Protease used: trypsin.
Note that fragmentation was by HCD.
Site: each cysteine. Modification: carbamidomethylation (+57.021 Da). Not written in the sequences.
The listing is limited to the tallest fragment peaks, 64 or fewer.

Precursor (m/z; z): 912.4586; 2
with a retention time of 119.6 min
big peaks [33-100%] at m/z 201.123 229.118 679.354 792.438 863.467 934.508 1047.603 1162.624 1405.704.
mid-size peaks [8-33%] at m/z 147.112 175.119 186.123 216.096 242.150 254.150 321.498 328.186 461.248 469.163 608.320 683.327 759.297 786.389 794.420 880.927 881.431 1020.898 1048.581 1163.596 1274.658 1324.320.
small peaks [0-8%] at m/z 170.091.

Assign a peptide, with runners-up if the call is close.
ATVM(ox)DQDLAAIAFAQSR
Confidence in the match: 85%

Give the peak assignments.
ion	m/z
y8	863.467
y9	934.508
y6	679.354
y11	1162.624
int. DL	229.118
y13	1405.704
int. TV	201.123
y7	792.438
y10	1047.603
b3-H2O	254.150
y4	461.248
y1	175.119
y5	608.320
b7-H2O	759.297

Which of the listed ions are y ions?
y1, y4, y5, y6, y7, y8, y9, y10, y11 and y13.